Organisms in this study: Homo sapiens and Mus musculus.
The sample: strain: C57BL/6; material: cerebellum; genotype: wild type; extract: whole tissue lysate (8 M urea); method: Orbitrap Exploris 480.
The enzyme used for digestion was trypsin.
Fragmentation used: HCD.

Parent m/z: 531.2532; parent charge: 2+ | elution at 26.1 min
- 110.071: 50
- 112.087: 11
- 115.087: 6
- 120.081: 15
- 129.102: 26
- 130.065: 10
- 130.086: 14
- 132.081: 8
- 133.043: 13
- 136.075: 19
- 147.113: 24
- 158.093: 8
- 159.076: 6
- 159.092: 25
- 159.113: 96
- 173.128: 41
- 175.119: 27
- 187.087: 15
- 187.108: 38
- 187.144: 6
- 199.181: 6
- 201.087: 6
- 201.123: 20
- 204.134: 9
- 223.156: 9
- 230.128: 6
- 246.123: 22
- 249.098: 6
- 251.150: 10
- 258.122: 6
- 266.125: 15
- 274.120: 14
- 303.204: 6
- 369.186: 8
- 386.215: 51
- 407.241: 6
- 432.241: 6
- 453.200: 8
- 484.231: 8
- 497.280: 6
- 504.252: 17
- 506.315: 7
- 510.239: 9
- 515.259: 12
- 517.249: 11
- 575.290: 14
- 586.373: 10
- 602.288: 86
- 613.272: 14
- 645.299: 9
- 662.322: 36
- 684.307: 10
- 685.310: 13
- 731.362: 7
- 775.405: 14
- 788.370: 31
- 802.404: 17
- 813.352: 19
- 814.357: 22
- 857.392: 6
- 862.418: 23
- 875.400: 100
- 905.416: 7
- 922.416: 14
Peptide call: SVSWSEPGGR
Confidence: secure
Monoisotopic mass: 1060.4938 Da
Mass error: -1.8 ppm
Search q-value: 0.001
Precursor neutral mass: 1060.492 Da
Order not shown by the fragments: S1-V2, P7-G9
Fragment annotation:
m/z 112.087: imm(R-17)
m/z 158.093: y1-17
m/z 159.092: imm(W)
m/z 159.113: a2
m/z 175.119: y1
m/z 187.108: b2
m/z 246.123: internal SW-28
m/z 274.120: internal SW
m/z 369.186: y4-17
m/z 386.215: y4
m/z 515.259: y5
m/z 602.288: y6
m/z 788.370: y7
m/z 857.392: y8-18
m/z 875.400: y8
Another precursor seems to contribute: HQAFEAELSANQSR (3+, m/z 529.92): b2 266.125, b4 484.231, y4 504.252, y5 575.290, b5 613.272, y6 662.322, b6 684.307, y7 775.405, b7 813.352